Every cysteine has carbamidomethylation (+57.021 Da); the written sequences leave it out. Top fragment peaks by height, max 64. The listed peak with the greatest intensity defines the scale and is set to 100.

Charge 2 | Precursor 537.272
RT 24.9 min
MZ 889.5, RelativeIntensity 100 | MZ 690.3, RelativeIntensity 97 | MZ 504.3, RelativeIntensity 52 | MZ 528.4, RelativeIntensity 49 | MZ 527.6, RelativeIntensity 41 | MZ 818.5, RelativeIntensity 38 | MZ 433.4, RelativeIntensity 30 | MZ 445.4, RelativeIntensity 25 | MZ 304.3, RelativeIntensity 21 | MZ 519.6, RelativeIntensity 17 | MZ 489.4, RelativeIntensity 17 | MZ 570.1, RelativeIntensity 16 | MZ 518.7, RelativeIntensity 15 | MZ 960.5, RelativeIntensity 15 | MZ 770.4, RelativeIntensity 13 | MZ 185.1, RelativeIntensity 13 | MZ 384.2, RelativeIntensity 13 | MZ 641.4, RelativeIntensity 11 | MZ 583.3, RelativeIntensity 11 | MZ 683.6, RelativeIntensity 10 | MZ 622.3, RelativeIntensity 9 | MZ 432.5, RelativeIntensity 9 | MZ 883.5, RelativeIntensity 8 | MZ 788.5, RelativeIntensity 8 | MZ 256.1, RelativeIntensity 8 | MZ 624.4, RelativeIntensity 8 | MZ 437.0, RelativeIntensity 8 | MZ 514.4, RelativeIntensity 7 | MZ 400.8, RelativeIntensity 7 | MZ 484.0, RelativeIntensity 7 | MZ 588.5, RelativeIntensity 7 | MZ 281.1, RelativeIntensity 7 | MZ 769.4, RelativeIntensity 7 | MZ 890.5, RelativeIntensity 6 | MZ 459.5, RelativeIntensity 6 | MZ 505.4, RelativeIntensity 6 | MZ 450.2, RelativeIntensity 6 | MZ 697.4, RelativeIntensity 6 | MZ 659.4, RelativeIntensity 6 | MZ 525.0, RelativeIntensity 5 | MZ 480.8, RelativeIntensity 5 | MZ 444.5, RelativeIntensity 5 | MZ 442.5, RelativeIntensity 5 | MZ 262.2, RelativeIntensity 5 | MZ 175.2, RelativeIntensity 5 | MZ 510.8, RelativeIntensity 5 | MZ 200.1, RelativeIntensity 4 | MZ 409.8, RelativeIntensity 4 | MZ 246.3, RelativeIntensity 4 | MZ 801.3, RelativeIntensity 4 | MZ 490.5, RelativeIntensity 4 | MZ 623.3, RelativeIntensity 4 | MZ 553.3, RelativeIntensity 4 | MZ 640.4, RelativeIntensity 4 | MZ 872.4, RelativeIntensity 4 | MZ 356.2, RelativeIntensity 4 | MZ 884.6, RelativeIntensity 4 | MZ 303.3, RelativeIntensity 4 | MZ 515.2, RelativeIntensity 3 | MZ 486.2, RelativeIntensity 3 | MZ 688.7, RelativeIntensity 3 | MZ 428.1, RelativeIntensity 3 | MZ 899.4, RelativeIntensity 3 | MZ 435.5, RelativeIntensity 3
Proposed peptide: IAAQWAEER 99%
Mods: none | Molecular formula: C47H72N14O15 | Monoisotopic mass: 1072.5302 Da | Explained intensity: 65% | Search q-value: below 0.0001 | Precursor neutral mass: 1072.529 Da | Order not fixed by the main ion series: none
Fragment ions: y1 (175.2); y2 (304.3); y3 (433.4); y4 (504.3); y5 (690.3); y6 (818.5); y6++ (409.8); y7 (889.5); y7++ (445.4); y8 (960.5); y8++ (480.8); b2 (185.1); b3 (256.1); b4 (384.2); b6 (641.4); b7 (770.4); b8 (899.4); y4-H2O (486.2); y6-NH3 (801.3); y7-NH3 (872.4); b5-NH3 (553.3); b6-NH3 (624.4); a4 (356.2); parent-H2O++ (528.4); y4 iso1 (505.4); y7 iso1 (890.5)

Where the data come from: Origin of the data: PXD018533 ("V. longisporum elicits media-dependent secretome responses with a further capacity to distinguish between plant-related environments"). Biological source: Verticillium longisporum. The study compares the secreted proteins (exoproteome) of the vascular plant pathogen Verticillium longisporum grown in different media, including non-plant media, pectin-rich simulated xylem medium and xylem sap extracted from Brassica napus. Pre-grown mycelium was shifted into each medium for four days, and supernatant proteins were analysed by gel-based label-free LC-MS/MS. Protein digestion was performed with trypsin. Acquired on LTQ Orbitrap Velos with CID. Fragments were measured at unit resolution, so match them within 0.5 m/z.